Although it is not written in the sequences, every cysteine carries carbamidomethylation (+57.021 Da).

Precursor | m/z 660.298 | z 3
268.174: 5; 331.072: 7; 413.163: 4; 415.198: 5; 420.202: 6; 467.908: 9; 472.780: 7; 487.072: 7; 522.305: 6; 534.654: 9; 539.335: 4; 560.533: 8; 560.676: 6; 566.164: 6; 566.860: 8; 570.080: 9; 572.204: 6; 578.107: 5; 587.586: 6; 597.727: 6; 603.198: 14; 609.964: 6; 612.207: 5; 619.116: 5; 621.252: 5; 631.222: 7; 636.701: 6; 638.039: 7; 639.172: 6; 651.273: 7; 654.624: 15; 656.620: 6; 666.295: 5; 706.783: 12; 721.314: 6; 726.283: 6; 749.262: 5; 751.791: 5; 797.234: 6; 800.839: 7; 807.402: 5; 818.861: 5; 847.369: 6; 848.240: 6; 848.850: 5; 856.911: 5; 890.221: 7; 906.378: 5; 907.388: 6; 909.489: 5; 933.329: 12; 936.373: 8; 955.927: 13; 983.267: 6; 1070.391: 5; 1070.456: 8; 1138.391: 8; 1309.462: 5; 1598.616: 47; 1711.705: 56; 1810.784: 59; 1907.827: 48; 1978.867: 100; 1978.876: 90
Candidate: APVIWDNIHANDY[Phospho]DQK
Chance of being right: 90%
Runners-up: none
Molecular formula: C85H124N23O30P
Monoisotopic mass: 1977.8622 Da
Intensity explained: 47%
Cleavages seen: 7 of 15
Protein match: Protein O-GlcNAcase (OGA, O60502)
Position in protein: 274-289
Observed mass: 1977.872 Da
Peak labels:
268.174: 5 <?>; 331.072: 7 <?>; 413.163: 4 <?>; 415.198: 5 <int IWD>; 420.202: 6 <?>; 467.908: 9 <?>; 472.780: 7 <?>; 487.072: 7 <?>; 522.305: 6 <?>; 534.654: 9 <?>; 539.335: 4 <?>; 560.533: 8 <?>; 560.676: 6 <?>; 566.164: 6 <?>; 566.860: 8 <?>; 570.080: 9 <?>; 572.204: 6 <?>; 578.107: 5 <?>; 587.586: 6 <?>; 597.727: 6 <?>; 603.198: 14 <?>; 609.964: 6 <?>; 612.207: 5 <?>; 619.116: 5 <?>; 621.252: 5 <?>; 631.222: 7 <?>; 636.701: 6 <?>; 638.039: 7 <?>; 639.172: 6 <?>; 651.273: 7 <?>; 654.624: 15 <precursor-NH3^3>; 656.620: 6 <?>; 666.295: 5 <?>; 706.783: 12 <y11^2>; 721.314: 6 <?>; 726.283: 6 <?>; 749.262: 5 <?>; 751.791: 5 <?>; 797.234: 6 <?>; 800.839: 7 <?>; 807.402: 5 <?>; 818.861: 5 <?>; 847.369: 6 <y13-H2O^2>; 848.240: 6 <?>; 848.850: 5 <?>; 856.911: 5 <?>; 890.221: 7 <?>; 906.378: 5 <?>; 907.388: 6 <?>; 909.489: 5 <b8>; 933.329: 12 <y7>; 936.373: 8 <?>; 955.927: 13 <?>; 983.267: 6 <?>; 1070.391: 5 <y8>; 1070.456: 8 <?>; 1138.391: 8 <?>; 1309.462: 5 <?>; 1598.616: 47 <y12>; 1711.705: 56 <y13>; 1810.784: 59 <y14>; 1907.827: 48 <y15>; 1978.867: 100 <precursor>; 1978.876: 90 <?>

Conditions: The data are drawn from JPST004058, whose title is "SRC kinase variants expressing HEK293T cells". Material from Homo sapiens was analysed. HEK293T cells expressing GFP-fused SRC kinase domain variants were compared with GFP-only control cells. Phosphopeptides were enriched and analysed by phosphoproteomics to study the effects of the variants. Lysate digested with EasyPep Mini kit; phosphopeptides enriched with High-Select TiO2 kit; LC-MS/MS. Recorded for this sample: strain: HEK293T; material: cell lysate; extract: TiO2 phosphopeptide enrichment. Digestion: trypsin.